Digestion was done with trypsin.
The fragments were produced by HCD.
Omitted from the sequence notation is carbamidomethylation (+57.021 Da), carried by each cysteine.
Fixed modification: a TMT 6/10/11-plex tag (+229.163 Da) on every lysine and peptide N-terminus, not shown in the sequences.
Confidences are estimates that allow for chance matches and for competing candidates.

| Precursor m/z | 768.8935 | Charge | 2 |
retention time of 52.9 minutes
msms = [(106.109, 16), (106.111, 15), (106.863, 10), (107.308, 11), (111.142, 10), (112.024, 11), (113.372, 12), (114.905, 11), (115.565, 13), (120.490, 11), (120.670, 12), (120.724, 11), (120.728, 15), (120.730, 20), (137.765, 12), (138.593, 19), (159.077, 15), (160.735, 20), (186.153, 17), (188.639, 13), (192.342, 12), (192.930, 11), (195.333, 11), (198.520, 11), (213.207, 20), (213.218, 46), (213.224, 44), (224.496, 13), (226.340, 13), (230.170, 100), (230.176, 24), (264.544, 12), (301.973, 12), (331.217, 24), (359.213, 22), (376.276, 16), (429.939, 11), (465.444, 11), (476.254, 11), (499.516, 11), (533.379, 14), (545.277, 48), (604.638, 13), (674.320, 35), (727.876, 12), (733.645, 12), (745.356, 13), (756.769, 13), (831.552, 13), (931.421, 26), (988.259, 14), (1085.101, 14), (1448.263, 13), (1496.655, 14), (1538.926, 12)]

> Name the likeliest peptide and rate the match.
EGEEAADETK - 0.99

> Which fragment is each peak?
230.170 is intact tag, 545.277 is b3, 674.320 is b4, 931.421 is b7, 331.217 is a1, 359.213 is b1, 376.276 is y1, 745.356 is b5